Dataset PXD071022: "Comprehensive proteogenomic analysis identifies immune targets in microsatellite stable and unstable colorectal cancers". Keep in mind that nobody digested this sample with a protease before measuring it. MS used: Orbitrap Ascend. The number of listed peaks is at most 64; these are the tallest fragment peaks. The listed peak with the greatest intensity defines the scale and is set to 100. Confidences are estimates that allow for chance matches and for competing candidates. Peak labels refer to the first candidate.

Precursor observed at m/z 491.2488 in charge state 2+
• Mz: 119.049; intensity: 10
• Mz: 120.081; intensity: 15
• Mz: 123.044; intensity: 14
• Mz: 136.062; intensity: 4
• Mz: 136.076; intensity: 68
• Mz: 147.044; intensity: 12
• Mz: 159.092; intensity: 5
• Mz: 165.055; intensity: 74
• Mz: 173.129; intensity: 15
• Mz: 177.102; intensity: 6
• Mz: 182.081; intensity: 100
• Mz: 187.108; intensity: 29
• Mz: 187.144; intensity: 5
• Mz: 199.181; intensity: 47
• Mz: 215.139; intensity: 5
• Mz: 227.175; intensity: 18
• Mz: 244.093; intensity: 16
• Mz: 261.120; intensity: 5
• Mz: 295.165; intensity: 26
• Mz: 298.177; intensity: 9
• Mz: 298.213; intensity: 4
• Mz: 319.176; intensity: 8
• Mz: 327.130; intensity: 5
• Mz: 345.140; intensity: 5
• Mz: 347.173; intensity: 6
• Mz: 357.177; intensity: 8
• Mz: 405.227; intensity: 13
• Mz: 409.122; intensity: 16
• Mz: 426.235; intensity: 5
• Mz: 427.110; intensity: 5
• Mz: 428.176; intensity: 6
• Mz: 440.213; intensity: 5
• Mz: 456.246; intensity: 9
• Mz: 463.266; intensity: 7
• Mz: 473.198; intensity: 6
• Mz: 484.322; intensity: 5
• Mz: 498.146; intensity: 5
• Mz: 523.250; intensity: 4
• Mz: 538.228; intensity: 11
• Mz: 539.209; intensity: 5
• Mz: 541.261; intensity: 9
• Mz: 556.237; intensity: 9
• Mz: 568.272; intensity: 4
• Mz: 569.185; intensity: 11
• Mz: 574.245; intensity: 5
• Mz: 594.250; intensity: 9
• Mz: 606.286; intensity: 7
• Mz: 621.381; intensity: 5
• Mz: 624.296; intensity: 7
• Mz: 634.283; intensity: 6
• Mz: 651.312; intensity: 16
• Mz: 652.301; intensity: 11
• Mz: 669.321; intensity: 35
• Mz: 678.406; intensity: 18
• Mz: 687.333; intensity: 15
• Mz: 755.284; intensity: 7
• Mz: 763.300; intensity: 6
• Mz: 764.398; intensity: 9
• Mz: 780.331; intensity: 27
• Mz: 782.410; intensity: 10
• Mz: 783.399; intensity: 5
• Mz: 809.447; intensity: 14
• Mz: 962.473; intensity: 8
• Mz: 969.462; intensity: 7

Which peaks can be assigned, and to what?
y(1)	182.081
y(2)	295.165
b(3)	244.093
b(5)	473.198
b(6)	574.245
b(7)	687.333
b(6)-H2O	556.237
b(7)-H2O	669.321
b(8)-H2O	782.410
internal-DQT-H2O	327.130
internal-DQT	345.140
imm. Y	136.076

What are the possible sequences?
GADQTTLLY
Estimated confidence: 0.98

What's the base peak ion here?
Peak m/z 182.081 -> y(1): the last residue (Y), charge 1+.

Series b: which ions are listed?
b3, b5, b6 and b7.